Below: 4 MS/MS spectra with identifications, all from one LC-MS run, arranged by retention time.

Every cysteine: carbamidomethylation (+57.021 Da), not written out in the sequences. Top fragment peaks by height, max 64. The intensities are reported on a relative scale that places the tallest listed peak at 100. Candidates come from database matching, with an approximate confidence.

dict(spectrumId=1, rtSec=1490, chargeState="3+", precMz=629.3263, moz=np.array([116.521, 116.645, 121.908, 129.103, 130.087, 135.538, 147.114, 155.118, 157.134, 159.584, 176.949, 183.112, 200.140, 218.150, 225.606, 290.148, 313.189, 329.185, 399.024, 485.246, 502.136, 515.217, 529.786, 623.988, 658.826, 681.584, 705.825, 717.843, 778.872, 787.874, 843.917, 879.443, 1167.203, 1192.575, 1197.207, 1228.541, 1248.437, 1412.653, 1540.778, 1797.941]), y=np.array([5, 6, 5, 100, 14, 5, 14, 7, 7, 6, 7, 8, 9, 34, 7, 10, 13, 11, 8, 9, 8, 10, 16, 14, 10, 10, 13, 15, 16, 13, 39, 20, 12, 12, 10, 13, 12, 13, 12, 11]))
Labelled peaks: [(147.114, "y1+"), (218.150, "y2+"), (529.786, "y9++"), (658.826, "y11++"), (843.917, "y14++"), (879.443, "y15++"), (200.140, "b2+"), (1540.778, "b13+"), (129.103, "y1-H2O+"), (130.087, "y1-NH3+"), (329.185, "y3-NH3+"), (778.872, "y13-NH3++"), (183.112, "b2-NH3+"), (705.825, "b12-NH3++"), (313.189, "internal AIQ")]
Best hit: KAIQEEEERDQALQAK [90%]

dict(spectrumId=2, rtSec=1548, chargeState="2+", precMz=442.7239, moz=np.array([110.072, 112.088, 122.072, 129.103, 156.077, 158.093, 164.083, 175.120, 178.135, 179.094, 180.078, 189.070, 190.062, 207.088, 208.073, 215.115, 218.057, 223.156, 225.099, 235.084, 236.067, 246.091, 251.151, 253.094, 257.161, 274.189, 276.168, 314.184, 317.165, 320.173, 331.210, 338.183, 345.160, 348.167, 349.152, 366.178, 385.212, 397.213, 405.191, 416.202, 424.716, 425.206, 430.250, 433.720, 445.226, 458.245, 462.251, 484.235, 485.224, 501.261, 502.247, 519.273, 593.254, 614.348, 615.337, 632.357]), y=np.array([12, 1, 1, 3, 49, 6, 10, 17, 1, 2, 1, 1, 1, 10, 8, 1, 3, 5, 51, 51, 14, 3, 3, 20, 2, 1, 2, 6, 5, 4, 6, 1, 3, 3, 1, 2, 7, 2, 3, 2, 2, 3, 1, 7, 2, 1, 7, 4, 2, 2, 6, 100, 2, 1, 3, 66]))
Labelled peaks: [(175.120, "y1+"), (274.189, "y2+"), (331.210, "y3+"), (462.251, "y4+"), (519.273, "y5+"), (632.357, "y6+"), (385.212, "y7++"), (253.094, "b2+"), (366.178, "b3+"), (158.093, "y1-NH3+"), (257.161, "y2-NH3+"), (314.184, "y3-NH3+"), (445.226, "y4-NH3+"), (502.247, "y5-NH3+"), (615.337, "y6-NH3+"), (235.084, "b2-H2O+"), (236.067, "b2-NH3+"), (348.167, "b3-H2O+"), (349.152, "b3-NH3+"), (405.191, "b4-H2O+"), (593.254, "b6-H2O+"), (225.099, "a2+"), (338.183, "a3+"), (433.720, "p-H2O++"), (189.070, "internal GM"), (223.156, "internal HI-CO"), (246.091, "internal GMG"), (251.151, "internal HI"), (345.160, "internal GMGV"), (110.072, "imm. H"), (112.088, "imm. R-NH3")]
Best hit: N[+0.9840]HIGMGVR [99%]

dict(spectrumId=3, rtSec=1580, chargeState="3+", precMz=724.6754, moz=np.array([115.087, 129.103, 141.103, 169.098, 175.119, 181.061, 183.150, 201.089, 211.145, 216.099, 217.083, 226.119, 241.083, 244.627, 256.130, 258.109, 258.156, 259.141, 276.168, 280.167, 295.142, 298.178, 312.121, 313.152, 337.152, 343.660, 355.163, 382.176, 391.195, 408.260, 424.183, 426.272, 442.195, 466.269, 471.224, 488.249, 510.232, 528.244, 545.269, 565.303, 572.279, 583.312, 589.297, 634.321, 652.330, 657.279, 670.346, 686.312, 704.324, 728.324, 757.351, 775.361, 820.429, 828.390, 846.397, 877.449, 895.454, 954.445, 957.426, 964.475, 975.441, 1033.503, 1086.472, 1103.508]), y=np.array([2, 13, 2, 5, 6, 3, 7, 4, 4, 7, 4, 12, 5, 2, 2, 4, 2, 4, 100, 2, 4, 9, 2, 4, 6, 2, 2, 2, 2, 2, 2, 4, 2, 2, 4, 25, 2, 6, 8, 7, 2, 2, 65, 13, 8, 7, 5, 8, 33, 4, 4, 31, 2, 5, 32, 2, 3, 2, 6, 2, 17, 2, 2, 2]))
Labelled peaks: [(175.119, "y1+"), (276.168, "y2+"), (391.195, "y3+"), (488.249, "y4+"), (244.627, "y4++"), (589.297, "y5+"), (704.324, "y6+"), (775.361, "y7+"), (846.397, "y8+"), (975.441, "y9+"), (1103.508, "y10+"), (964.475, "y19++"), (583.312, "b5+"), (670.346, "b6+"), (895.454, "b9+"), (258.156, "y2-H2O+"), (259.141, "y2-NH3+"), (471.224, "y4-NH3+"), (686.312, "y6-H2O+"), (343.660, "y6-H2O++"), (757.351, "y7-H2O+"), (828.390, "y8-H2O+"), (957.426, "y9-H2O+"), (1086.472, "y10-NH3+"), (355.163, "b3-H2O+"), (565.303, "b5-H2O+"), (652.330, "b6-H2O+"), (820.429, "b8-H2O+"), (877.449, "b9-H2O+"), (217.083, "a2+"), (141.103, "internal PA-CO"), (169.098, "internal PA"), (183.150, "internal PL-CO"), (201.089, "internal EA"), (211.145, "internal PL"), (216.099, "internal SQ"), (226.119, "internal PAG"), (256.130, "internal SPA"), (258.109, "internal QE"), (280.167, "internal PLS-H2O"), (298.178, "internal PLS"), (313.152, "internal SPAG"), (426.272, "internal KPLS"), (466.269, "internal PLSPA"), (528.244, "internal PAGSSQ")]
Best hit: Q[+0.9840]DKPLSPAGSSQEAADTPDTR [99%]

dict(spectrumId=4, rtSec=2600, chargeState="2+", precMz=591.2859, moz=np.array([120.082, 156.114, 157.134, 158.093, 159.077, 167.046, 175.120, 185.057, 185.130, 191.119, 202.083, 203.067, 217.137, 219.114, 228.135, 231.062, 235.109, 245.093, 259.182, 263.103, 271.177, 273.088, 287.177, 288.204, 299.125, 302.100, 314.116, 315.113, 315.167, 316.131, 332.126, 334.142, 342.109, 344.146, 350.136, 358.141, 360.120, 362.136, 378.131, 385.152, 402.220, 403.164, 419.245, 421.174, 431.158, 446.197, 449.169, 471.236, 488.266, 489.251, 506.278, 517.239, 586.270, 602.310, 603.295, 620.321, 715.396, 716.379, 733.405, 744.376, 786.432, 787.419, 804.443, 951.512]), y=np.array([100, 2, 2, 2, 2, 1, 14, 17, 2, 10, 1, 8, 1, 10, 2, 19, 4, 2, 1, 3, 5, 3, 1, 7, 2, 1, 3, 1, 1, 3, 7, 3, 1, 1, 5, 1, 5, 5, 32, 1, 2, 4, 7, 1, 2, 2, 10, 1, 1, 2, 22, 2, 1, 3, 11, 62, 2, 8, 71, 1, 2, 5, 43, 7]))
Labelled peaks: [(175.120, "y1+"), (288.204, "y2+"), (419.245, "y3+"), (506.278, "y4+"), (620.321, "y5+"), (733.405, "y6+"), (804.443, "y7+"), (951.512, "y8+"), (231.062, "b2+"), (378.131, "b3+"), (449.169, "b4+"), (158.093, "y1-NH3+"), (271.177, "y2-NH3+"), (402.220, "y3-NH3+"), (488.266, "y4-H2O+"), (489.251, "y4-NH3+"), (602.310, "y5-H2O+"), (603.295, "y5-NH3+"), (715.396, "y6-H2O+"), (716.379, "y6-NH3+"), (786.432, "y7-H2O+"), (787.419, "y7-NH3+"), (360.120, "b3-H2O+"), (431.158, "b4-H2O+"), (203.067, "a2+"), (350.136, "a3+"), (421.174, "a4+"), (157.134, "internal AL-CO"), (185.130, "internal AL"), (191.119, "internal FA-CO"), (202.083, "internal NS"), (219.114, "internal FA"), (228.135, "internal LN"), (235.109, "internal DF-CO"), (263.103, "internal DF"), (315.167, "internal LNS"), (334.142, "internal DFA"), (120.082, "imm. F")]
Best hit: DDFALNSMLR [99%]

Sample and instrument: Derived from Homo sapiens. Protein cleavage by trypsin. Fragmentation by HCD.